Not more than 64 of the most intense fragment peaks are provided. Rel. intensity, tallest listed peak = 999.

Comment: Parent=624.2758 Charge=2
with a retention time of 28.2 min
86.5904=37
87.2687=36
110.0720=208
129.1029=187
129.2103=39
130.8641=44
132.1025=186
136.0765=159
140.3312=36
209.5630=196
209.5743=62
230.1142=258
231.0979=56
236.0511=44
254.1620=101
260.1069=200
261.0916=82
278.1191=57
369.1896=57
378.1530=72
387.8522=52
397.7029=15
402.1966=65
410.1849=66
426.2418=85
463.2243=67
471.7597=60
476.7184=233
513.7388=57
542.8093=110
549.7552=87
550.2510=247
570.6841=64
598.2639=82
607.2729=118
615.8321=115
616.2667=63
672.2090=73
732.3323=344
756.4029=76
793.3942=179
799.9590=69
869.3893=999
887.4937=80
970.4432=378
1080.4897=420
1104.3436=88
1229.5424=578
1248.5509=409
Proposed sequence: RPDAYEHTQM (secure, 99%)
PTMs: none; Precursor error: -2.4 ppm; Matched intensity: 48%; Backbone bonds with an ion: 6 of 9; Protein's organism: Homo sapiens
Labelled peaks:
- 278.1191: y2+
- 254.1620: b2+
- 369.1896: b3+
- 732.3323: b6+
- 869.3893: b7+
- 970.4432: b8+
- 549.7552: b9++
- 260.1069: y2-H2O+
- 261.0916: y2-NH3+
- 476.7184: b8-H2O++
- 1080.4897: b9-H2O+
- 230.1142: internal TQ
- 110.0720: immonium H
- 136.0765: immonium Y

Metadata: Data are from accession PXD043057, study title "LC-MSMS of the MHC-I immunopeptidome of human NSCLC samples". Organism: Homo sapiens. The workflow contained no protease digestion step. Measured on orbitrap.